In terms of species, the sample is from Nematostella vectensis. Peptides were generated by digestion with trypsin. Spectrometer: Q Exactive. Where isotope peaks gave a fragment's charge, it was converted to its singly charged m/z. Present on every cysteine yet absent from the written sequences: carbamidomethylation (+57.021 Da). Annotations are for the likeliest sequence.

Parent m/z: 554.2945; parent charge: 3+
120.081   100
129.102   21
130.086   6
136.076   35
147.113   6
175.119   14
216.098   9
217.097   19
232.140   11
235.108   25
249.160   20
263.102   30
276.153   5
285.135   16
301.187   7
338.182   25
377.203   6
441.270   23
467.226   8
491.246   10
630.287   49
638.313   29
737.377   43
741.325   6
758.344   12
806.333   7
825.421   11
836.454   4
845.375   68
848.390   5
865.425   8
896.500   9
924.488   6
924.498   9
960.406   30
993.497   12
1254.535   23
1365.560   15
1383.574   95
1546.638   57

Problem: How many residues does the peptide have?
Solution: The peptide has 14 residues.

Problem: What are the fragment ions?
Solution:
147.113: y1 +K
276.153: y2 +E
377.203: y3 +T
491.246: y4 +N
638.313: y5 +F
737.377: y6 +V
836.454: y7 +V
285.135: b2 +FH
825.421: b7
924.498: b8 +V
129.102: y1-H2O
130.086: y1-NH3
896.500: a8
120.081: imm. F

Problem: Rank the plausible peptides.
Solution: FHKVEPSVVFNTEK (99%)

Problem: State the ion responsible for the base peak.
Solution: m/z 120.081 = imm. F; the immonium ion of phenylalanine.

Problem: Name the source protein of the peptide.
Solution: RING-type E3 ubiquitin transferase (NEMVEDRAFT_v1g244505, A7SDG7), residues 503 to 516.

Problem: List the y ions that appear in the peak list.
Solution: y1, y2, y3, y4, y5, y6 and y7.

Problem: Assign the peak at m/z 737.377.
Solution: The ion observed at m/z 737.377 is y6. It represents the last 6 residues (VFNTEK), charge 1+.